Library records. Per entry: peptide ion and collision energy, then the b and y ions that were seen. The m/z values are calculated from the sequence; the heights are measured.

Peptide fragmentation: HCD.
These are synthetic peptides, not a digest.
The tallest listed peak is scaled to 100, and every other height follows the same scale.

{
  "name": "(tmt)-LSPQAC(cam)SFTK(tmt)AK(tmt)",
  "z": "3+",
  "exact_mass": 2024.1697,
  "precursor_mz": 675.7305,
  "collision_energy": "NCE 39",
  "mz_values": [343.254, 376.276, 402.789, 430.286, 447.313, 453.313, 526.847, 527.339, 570.363, 650.378, 655.398, 685.897, 726.435, 749.926, 789.939, 798.453, 804.571, 825.458, 841.969, 886.465, 905.618, 973.497, 1052.687, 1120.566, 1139.719, 1221.614, 1299.750, 1370.787],
  "intensity_values": [89, 47, 9, 100, 42, 14, 13, 5, 13, 17, 24, 21, 16, 7, 18, 73, 11, 7, 39, 7, 14, 6, 6, 5, 8, 4, 8, 6],
  "ann": ["b1", "y1", "y3^2", "b2", "y2", "y4^2", "y5^2", "b3", "y6^2", "y7^2", "b4", "y8^2", "b5", "y9^2", "b10^2", "y10^2", "y3", "b11^2", "y11^2", "b6", "y4", "b7", "y5", "b8", "y6", "b9", "y7", "y8"]
}

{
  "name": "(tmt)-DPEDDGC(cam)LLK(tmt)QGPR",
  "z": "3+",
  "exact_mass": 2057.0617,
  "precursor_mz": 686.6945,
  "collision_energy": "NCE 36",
  "mz_values": [175.119, 272.172, 329.193, 345.197, 407.758, 442.250, 457.252, 464.301, 520.843, 571.292, 600.858, 629.369, 686.882, 744.396, 801.346, 808.917, 814.510, 857.443, 865.445, 893.956, 927.594, 942.482, 1018.398, 1040.678, 1131.483, 1200.708, 1244.567, 1257.730, 1487.784],
  "intensity_values": [5, 4, 7, 75, 3, 2, 6, 3, 3, 8, 2, 81, 30, 9, 31, 3, 6, 100, 8, 7, 5, 9, 11, 2, 5, 1, 3, 3, 1],
  "ann": ["y1", "y2", "y3", "b1", "y5^2", "b2", "y4", "y6^2", "y7^2", "b3", "y8^2", "y9^2", "y10^2", "y11^2", "b5", "y12^2", "y5", "y13^2", "b11^2", "b12^2", "y6", "b13^2", "b7", "y7", "b8", "y8", "b9", "y9", "y11"]
}

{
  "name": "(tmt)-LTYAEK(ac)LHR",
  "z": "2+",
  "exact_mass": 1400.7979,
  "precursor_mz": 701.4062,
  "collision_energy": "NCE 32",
  "mz_values": [175.119, 312.178, 343.254, 425.262, 444.302, 489.279, 595.367, 607.365, 614.350, 678.402, 724.410, 795.447, 807.445, 958.510, 977.551, 1059.558, 1090.635, 1227.693],
  "intensity_values": [100, 16, 74, 8, 33, 2, 45, 16, 16, 17, 10, 21, 32, 29, 35, 68, 42, 24],
  "ann": ["y1", "y2", "b1", "y3", "b2", "b6^2", "y4", "b3", "b8^2", "b4", "y5", "y6", "b5", "y7", "b6", "y8", "b7", "b8"]
}